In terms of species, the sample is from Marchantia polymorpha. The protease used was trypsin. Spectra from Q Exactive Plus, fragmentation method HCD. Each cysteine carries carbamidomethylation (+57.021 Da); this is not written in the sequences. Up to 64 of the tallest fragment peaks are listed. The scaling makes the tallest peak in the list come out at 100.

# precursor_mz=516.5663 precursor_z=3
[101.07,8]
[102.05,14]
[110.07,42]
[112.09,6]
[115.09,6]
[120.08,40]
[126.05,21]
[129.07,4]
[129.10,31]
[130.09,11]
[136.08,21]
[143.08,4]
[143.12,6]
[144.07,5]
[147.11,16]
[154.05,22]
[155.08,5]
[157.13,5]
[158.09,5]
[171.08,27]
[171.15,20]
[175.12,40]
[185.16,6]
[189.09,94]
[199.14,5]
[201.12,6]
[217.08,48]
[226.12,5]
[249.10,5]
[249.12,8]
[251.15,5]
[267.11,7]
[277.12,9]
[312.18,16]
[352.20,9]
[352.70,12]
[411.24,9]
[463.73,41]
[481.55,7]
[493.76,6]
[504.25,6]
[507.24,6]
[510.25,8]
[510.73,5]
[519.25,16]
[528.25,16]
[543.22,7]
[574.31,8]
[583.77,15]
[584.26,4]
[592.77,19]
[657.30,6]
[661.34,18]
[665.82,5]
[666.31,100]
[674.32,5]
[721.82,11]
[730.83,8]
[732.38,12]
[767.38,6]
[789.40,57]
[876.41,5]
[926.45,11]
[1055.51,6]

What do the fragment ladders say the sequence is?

Precursor neutral mass is 1546.677 Da (m/z 516.5663, charge state 3+).

y series, reading in from the C-terminus, initial value water plus a proton (19.018):
y1 175.12: +156.10 = R
y2 312.18: +137.06 = H
y3 411.24: +99.06 = V
y4 574.31: +163.07 = Y
y5 661.34: +87.03 = S
y6 732.38: +71.04 = A
y7 789.40: +57.02 = G
y8 926.45: +137.05 = H
y9 1055.51: +129.06 = E
From the last y ion up to MH+: 492.17 = residues left unassigned

Partial sequence: <492.17>EHGASYVHR.

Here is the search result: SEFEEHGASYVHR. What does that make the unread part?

The gap of 492.17 is SEFE, calculated 492.186.
Calculated mass 1546.680 Da; observed 1546.677 Da.

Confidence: firm
Fragment assignments:
ion	m/z
y1	175.12
y2	312.18
y3	411.24
y4	574.31
y5	661.34
y6	732.38
y7	789.40
y8	926.45
y8^2+	463.73
y9	1055.51
y9^2+	528.25
y10^2+	592.77
y11^2+	666.31
y12^2+	730.83
b2	217.08
y1-NH3	158.09
y9-H2O^2+	519.25
y10-H2O^2+	583.77
y10-NH3^2+	584.26
y11-H2O^2+	657.30
y12-H2O^2+	721.82
a2	189.09
internal GA-CO	101.07
internal GA	129.07
internal EH-H2O	249.10
internal EF-CO	249.12
internal EH	267.11
internal EF	277.12
internal FEEH	543.22
immonium E	102.05
immonium H	110.07
immonium R-NH3	112.09
immonium F	120.08
immonium Y	136.08